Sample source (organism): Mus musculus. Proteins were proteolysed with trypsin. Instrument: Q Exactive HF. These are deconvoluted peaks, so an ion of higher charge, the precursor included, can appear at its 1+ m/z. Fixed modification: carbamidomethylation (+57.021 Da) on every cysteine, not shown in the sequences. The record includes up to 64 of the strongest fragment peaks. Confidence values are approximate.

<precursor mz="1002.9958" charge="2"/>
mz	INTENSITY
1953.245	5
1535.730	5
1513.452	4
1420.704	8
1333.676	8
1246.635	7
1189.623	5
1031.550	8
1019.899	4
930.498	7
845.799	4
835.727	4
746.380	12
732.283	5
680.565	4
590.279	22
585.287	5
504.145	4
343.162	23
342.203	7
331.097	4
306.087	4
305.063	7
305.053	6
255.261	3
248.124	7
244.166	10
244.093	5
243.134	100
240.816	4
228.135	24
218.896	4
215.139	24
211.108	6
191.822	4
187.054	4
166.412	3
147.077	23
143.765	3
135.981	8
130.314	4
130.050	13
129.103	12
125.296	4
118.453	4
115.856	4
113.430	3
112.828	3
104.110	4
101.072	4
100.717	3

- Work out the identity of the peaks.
  y(1) +Q at 147.077; y(2) +T at 248.124; y(6) at 590.279; y(7) +R at 746.380; y(9) +AL at 930.498; y(10) +T at 1031.550; y(12) +GT at 1189.623; y(13) +G at 1246.635; y(14) +S at 1333.676; y(15) +S at 1420.704; y(16) +D at 1535.730; b(2) +IE at 243.134; b(3) +V at 342.203; b(5) +QD at 585.287; y(1)-NH3 at 130.050; a(2) at 215.139; VQ internal at 228.135; QD internal at 244.093; VQD internal at 343.162; Q immonium at 101.072

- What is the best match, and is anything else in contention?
  IEVQDSSGGTTALRPSASTQ
How sure: very high, 99%
Lower-ranked matches: nothing close

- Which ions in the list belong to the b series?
  b2, b3 and b5.

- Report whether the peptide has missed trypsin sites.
  No, none.

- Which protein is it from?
  DNA damage-binding protein 1 (Ddb1, Q3U1J4), residues 740 to 759.

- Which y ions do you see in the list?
  y1, y2, y6, y7, y9, y10, y12, y13, y14, y15 and y16.